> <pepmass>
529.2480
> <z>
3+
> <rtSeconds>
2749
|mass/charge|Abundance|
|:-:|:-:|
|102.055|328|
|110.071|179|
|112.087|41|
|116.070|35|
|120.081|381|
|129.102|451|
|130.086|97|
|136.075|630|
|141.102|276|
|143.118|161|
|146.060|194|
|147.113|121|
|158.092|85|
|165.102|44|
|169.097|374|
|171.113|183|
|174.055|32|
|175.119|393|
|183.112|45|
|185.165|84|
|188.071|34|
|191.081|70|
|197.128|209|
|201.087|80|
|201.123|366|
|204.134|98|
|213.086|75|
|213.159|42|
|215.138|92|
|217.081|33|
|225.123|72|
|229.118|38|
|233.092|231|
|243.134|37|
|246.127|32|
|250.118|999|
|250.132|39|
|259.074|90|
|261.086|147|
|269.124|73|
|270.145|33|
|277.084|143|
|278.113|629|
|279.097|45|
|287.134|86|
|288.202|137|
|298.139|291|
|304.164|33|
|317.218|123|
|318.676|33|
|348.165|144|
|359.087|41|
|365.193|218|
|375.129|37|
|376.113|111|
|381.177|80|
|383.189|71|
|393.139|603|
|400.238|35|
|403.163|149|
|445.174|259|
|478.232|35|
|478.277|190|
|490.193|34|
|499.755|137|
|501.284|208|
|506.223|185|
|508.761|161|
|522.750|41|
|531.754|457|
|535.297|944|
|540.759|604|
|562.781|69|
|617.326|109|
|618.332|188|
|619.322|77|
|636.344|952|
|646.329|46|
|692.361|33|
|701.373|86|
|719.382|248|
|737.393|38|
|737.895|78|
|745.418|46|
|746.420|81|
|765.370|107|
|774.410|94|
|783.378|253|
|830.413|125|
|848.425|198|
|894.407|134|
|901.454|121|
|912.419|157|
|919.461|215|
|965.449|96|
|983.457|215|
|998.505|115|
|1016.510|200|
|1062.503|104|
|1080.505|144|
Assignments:
175.12 → y1 +R
365.19 → y2 +W[+3.9949]
478.28 → y3 +L
535.30 → y4 +G
636.34 → y5 +T
318.68 → y5(2+)
783.38 → y6 +M[+15.9949]
912.42 → y7 +E
983.46 → y8 +A
1080.51 → y9 +P
540.76 → y9(2+)
278.11 → b2 +NY
393.14 → b3 +D
506.22 → b4 +I
158.09 → y1-NH3
348.17 → y2-NH3
618.33 → y5-H2O
619.32 → y5-NH3
719.38 → y6-CH4SO
765.37 → y6-H2O
383.19 → y6-H2O(2+)
848.43 → y7-CH4SO
894.41 → y7-H2O
919.46 → y8-CH4SO
965.45 → y8-H2O
1016.51 → y9-CH4SO
1062.50 → y9-H2O
508.76 → y9-CH4SO(2+)
531.75 → y9-H2O(2+)
261.09 → b2-NH3
375.13 → b3-H2O
376.11 → b3-NH3
250.12 → a2
141.10 → internal PA-CO
143.12 → internal GL-CO
169.10 → internal PA
171.11 → internal GL
201.09 → internal AE
201.12 → internal DI-CO
229.12 → internal DI
259.07 → internal EM[+15.9949]-H2O
277.08 → internal EM[+15.9949]
279.10 → internal YD
298.14 → internal PAE
304.16 → internal LW[+3.9949]
445.17 → internal PAEM[+15.9949]
102.06 → immonium E
112.09 → immonium R-NH3
136.08 → immonium Y
Matches:
#1 NYDIPAEM[+15.9949]TGLW[+3.9949]R 0.90
Chemical formula: C69H104N18O23S
Calculated monoisotopic mass: 1584.7242 Da
Mass error: -1.3 ppm
Explained intensity: 72%
Backbone bonds with an ion: 11 of 12
From protein: Chloride intracellular channel protein 5 (CLIC5, Q9NZA1)
Protein positions: 363-375
Measured neutral mass: 1584.722 Da
Order taken from the database: N1-Y2

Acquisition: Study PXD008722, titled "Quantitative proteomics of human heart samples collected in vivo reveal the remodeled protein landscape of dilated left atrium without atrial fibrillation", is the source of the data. Sample species: Homo sapiens. The sample: material: right atrium biopsy; clinical group: mitral valve regurgitation; fraction: 12. The protein sample was treated with trypsin for digestion. Note that the data were acquired on Q Exactive with HCD fragmentation.